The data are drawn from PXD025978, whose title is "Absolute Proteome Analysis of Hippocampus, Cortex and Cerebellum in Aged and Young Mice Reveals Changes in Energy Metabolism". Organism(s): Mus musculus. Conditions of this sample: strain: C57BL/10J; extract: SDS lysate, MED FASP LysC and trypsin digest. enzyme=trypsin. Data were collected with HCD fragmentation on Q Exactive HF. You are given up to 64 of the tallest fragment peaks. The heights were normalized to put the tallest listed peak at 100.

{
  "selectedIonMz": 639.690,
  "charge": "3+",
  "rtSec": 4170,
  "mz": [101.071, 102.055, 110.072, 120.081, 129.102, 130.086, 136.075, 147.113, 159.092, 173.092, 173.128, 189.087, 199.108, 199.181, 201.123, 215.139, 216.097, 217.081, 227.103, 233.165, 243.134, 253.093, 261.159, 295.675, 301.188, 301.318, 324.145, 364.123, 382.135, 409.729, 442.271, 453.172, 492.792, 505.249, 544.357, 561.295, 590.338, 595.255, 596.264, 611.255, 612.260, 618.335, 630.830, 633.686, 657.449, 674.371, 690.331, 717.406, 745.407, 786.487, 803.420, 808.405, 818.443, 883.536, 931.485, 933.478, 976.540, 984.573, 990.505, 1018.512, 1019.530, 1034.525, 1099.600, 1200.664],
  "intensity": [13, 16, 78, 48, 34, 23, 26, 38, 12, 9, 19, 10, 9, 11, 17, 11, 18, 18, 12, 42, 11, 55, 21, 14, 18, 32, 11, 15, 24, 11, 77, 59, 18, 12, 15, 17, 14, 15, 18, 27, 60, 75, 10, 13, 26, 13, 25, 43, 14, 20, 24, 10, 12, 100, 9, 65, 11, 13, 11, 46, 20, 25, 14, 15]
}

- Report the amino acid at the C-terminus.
  Lysine (K).

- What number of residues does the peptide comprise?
  A total of 17 residues.

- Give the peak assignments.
  - y1 +K, 147.113
- y4 +QRL, 544.357
- y5 +L, 657.449
- y6 +E, 786.487
- y7 +P, 883.536
- y7^2, 442.271
- y8 +T, 984.573
- y8^2, 492.792
- y9 +D, 1099.600
- y10 +T, 1200.664
- b5, 505.249
- b6 +I, 618.335
- b7 +V, 717.406
- b8 +T, 818.443
- b8^2, 409.729
- b9 +D, 933.478
- b10 +T, 1034.525
- y1-H2O, 129.102
- y1-NH3, 130.086
- a6, 590.338
- p-H2O^3, 633.686
- int(SI-CO), 173.128
- int(TD-CO), 189.087
- int(TP), 199.108
- int(SI), 201.123
- int(EL-CO), 215.139
- int(TD), 217.081
- int(PE), 227.103
- int(EL), 243.134
- imm(Q), 101.071
- imm(E), 102.055
- imm(F), 120.081

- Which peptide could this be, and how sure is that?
  GRGFSIVTDTPELQRLK
Confidence: 99%

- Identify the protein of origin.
  LIM zinc-binding domain-containing Nebulette (Nebl, Q9DC07), residues 95 to 111.

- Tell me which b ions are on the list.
  b5, b6, b7, b8, b9 and b10.